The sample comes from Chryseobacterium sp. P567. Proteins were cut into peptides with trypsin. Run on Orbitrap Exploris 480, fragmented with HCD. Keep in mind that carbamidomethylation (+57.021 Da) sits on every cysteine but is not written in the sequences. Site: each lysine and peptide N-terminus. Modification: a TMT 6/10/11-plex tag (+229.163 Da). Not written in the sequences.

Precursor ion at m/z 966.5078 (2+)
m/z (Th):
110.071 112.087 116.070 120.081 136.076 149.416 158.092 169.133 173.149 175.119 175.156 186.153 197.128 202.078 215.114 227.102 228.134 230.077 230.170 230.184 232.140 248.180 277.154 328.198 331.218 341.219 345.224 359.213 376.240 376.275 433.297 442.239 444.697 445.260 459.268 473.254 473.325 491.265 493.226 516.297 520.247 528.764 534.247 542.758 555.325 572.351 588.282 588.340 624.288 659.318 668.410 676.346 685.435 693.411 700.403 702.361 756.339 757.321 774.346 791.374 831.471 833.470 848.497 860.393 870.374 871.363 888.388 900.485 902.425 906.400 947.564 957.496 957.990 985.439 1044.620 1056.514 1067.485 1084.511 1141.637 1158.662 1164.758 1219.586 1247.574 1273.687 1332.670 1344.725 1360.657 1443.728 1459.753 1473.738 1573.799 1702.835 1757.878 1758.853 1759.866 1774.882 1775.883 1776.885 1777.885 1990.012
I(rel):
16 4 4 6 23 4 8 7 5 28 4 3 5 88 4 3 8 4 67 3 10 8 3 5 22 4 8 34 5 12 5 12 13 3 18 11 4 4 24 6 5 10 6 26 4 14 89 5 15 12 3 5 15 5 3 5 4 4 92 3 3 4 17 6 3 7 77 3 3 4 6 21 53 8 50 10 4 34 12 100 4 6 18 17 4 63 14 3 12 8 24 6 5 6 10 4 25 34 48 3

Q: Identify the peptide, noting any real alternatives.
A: ENDADNPVYLINLGR
Chance of being right: 99%
Other candidates: n/a

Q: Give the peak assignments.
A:
y10 1158.66
b5 774.35
b3 588.28
b6 888.39
cleaved tag 230.17
y12 1344.73
precursor-NH3^2+ 957.99
y9 1044.62
b1 359.21
b8 1084.51
y1 175.12
y14 1573.80
immonium Y 136.08
a1 331.22
precursor-H2O^2+ 957.50
y4 459.27
b9 1247.57
y11 1273.69
y7 848.50
y6 685.44
y5 572.35
b10 1360.66
y10-NH3 1141.64
y4-NH3 442.24
b4 659.32
y13 1459.75
b2 473.25
y2 232.14
a8 1056.51
y3 345.22
b11 1473.74
internal IN 228.13
b7 985.44
y1-NH3 158.09
b6-NH3 871.36
internal PV-CO 169.13
a9 1219.59
a6 860.39
y8 947.56
b14 1757.88
internal PV 197.13
y3-NH3 328.20
immonium R-NH3 112.09
internal LIN 341.22
b8-NH3 1067.49
y5-NH3 555.33
b5-NH3 757.32
b5-H2O 756.34
y2-NH3 215.11
internal ND 230.08
a10 1332.67
y7-NH3 831.47
internal PVYLIN 700.40
a2 445.26
y6-NH3 668.41
b6-H2O 870.37
internal YL 277.15